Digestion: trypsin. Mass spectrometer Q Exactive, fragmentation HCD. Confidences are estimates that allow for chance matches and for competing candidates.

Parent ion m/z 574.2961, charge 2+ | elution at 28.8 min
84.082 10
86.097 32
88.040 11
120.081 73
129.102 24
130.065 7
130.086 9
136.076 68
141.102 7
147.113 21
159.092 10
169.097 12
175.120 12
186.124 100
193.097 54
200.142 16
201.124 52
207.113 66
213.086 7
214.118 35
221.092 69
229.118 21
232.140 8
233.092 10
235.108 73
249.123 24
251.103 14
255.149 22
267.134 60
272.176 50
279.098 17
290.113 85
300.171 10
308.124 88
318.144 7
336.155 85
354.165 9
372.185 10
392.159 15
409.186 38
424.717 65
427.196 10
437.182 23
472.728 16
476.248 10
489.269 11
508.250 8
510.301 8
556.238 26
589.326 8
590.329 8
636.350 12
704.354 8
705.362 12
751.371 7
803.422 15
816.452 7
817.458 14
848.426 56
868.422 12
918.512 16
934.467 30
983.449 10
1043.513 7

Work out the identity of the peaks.
y1 175.120
y2 232.140
y4 508.250
y5 636.350
y6 751.371
y7 848.426
y7^2 424.717
b2 300.171
a2 272.176
K-NH3 immonium 84.082
L/I immonium 86.097
D immonium 88.040
F immonium 120.081
W immonium 159.092

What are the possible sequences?
1. WLPDKFEGR [near certain]

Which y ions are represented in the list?
y1, y2, y4, y5, y6 and y7.

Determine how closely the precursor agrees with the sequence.
The theoretical value, m/z 574.2984, yields a relative error of -4.0 ppm.

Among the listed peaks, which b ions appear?
b2.

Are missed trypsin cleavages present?
1, C-terminal to K5.